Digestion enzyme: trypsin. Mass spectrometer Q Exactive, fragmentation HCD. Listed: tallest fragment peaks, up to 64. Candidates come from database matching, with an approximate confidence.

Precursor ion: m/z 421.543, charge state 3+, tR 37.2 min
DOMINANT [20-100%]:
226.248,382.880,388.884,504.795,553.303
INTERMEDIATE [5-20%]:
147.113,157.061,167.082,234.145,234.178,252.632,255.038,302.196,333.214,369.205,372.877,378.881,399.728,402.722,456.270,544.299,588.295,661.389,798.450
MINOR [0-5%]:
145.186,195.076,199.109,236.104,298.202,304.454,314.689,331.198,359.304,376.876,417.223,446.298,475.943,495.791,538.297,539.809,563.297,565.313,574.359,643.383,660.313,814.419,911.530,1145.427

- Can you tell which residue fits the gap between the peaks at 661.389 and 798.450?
  Observed 137.061, residue mass 137.059, matched to histidine (H).

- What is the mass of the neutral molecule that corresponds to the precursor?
  First m/z − 1.00728, then × 3: 1261.607 Da.

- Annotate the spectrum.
  - 147.113: y1
- 157.061: b2-H3PO4
- 234.145: y2
- 252.632: b5-H3PO4++
- 255.038: b2
- 331.198: y7++
- 333.214: y3
- 388.884: prec-H3PO4+++
- 399.728: y8++
- 446.298: y4
- 456.270: y9++
- 495.791: y10-H2O++
- 504.795: y10++
- 563.297: internal PLHSGA
- 574.359: y6
- 588.295: y11++
- 643.383: y7-H2O
- 661.389: y7
- 798.450: y8
- 911.530: y9

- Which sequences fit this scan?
  SS(ph)PLHSGALVSK
Confidence in the match: probable, 90%
Not ruled out: S(ph)SPLHSGALVSK [unlikely, 5%]
The peaks do not settle the modification site.

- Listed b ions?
  b2.

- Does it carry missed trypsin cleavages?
  Missed cleavages: none.

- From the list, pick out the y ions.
  y1, y2, y3, y4, y6, y7, y8, y9, y10 and y11.

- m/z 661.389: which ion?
  That's y7 at m/z 661.389, in other words the last 7 residues (SGALVSK), charge 1+.